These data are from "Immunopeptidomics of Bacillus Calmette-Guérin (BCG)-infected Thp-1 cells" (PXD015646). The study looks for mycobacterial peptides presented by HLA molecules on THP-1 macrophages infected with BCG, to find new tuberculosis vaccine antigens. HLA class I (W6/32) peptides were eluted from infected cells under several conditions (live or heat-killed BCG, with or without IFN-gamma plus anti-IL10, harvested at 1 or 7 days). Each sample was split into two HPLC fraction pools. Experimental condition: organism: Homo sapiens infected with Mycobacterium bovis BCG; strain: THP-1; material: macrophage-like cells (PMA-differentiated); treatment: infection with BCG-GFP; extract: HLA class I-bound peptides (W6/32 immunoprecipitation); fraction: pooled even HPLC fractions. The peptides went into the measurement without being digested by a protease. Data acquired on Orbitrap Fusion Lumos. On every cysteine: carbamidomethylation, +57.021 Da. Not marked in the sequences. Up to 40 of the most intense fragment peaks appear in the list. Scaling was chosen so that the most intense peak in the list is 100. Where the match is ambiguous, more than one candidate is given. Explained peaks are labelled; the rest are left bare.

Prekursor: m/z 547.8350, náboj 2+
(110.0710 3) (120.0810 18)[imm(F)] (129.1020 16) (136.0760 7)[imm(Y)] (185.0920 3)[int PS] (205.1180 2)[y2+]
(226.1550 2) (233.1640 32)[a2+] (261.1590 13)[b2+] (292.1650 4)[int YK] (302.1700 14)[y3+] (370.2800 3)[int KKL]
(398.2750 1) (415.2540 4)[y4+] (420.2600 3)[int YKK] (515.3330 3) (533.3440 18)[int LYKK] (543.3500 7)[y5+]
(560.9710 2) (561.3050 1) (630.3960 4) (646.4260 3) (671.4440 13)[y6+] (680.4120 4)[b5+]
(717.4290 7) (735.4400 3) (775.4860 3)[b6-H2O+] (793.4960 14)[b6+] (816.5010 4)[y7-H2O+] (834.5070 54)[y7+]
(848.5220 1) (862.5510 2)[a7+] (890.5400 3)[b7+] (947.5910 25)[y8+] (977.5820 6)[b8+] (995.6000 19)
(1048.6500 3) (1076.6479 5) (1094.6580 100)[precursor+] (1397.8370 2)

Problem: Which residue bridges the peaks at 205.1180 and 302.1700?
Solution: gap=97.0520; residue=proline (P); residue mass=97.0528

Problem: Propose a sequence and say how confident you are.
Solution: FLYKKLPSV
Chance of being right: 0.99
Runners-up: nothing close

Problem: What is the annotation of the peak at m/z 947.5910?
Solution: At m/z 947.5910: y8+, corresponding to the last 8 residues (LYKKLPSV), charge 1+.